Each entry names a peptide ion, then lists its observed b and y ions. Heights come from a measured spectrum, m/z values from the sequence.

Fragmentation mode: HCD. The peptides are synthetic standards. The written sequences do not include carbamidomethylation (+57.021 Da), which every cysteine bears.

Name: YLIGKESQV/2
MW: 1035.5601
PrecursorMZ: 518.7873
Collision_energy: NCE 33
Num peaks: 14
118.09 87 y1
246.14 39 y2
277.15 605 b2
333.18 41 y3
380.71 21 y7(2+)
390.24 13 b3
462.22 37 y4
590.31 136 y5
647.34 648 y6
704.40 21 b6
760.42 999 y7
791.43 33 b7
873.50 136 y8
919.49 28 b8

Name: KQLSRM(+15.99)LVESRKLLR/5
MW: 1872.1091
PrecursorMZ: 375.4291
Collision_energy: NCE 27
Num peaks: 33
175.12 74 y1
201.15 6 y3(2+)
205.13 3 b5(3+)
229.17 10 y5(3+)
254.14 33 b6(3+)
257.16 13 b2
258.18 144 y6(3+)
265.19 2 y4(2+)
288.20 66 y2
301.19 9 y7(3+)
307.19 52 b5(2+)
334.21 10 y8(3+)
343.25 10 y5(2+)
370.24 10 b3
380.71 192 b6(2+)
386.76 345 y6(2+)
401.29 27 y3
437.25 197 b7(2+)
448.92 3 b11(3+)
451.28 999 y7(2+)
457.28 4 b4
472.95 14 y11(3+)
486.79 14 b8(2+)
491.62 5 b12(3+)
500.82 115 y8(2+)
501.96 73 y12(3+)
529.38 21 y4
539.66 15 y13(3+)
551.31 11 b9(2+)
557.36 14 y9(2+)
613.38 3 b5
672.87 4 b11(2+)
760.41 4 b6

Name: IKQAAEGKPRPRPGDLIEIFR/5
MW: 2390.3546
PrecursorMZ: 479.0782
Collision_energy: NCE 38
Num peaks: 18
175.12 816 y1
242.19 270 b2
322.19 999 y2
370.24 157 b3
435.27 815 y3
481.77 146 y8(2+)
522.64 52 y13(3+)
534.63 372 b15(3+)
564.31 928 y4
572.33 178 b16(3+)
584.34 314 y15(3+)
627.35 222 y16(3+)
651.03 174 y17(3+)
674.71 172 y18(3+)
677.40 73 y5
717.40 155 y19(3+)
790.48 86 y6
801.45 171 b15(2+)

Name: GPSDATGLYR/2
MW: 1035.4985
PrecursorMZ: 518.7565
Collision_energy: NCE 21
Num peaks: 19
155.08 377 b2
175.12 107 y1
242.11 297 b3
338.18 212 y2
340.69 4 y6(2+)
357.14 384 b4
428.18 419 b5
441.72 75 y8(2+)
451.27 95 y3
490.25 397 y9(2+)
508.29 800 y4
529.23 240 b6
586.25 29 b7
609.34 999 y5
680.37 524 y6
699.33 72 b8
795.40 410 y7
862.39 44 b9
882.43 741 y8

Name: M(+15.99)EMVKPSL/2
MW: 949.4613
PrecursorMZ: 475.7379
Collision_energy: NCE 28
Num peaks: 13
132.10 343 y1
219.13 181 y2
277.09 579 b2
316.19 999 y3
337.70 37 y6(2+)
408.13 438 b3
410.19 33 b7(2+)
444.28 355 y4
507.19 124 b4
543.35 543 y5
674.39 737 y6
803.43 267 y7
819.37 79 b7

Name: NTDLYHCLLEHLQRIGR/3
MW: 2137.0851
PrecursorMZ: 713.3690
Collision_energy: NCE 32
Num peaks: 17
175.12 110 y1
216.10 435 b2
232.14 24 y2
331.12 207 b3
440.27 249 y7(2+)
444.21 145 b4
504.79 36 y8(2+)
561.33 42 y9(2+)
617.87 142 y10(2+)
697.89 568 y11(2+)
766.42 999 y12(2+)
847.95 946 y13(2+)
879.53 35 y7
897.44 32 b14(2+)
904.49 433 y14(2+)
962.00 704 y15(2+)
1012.53 44 y16(2+)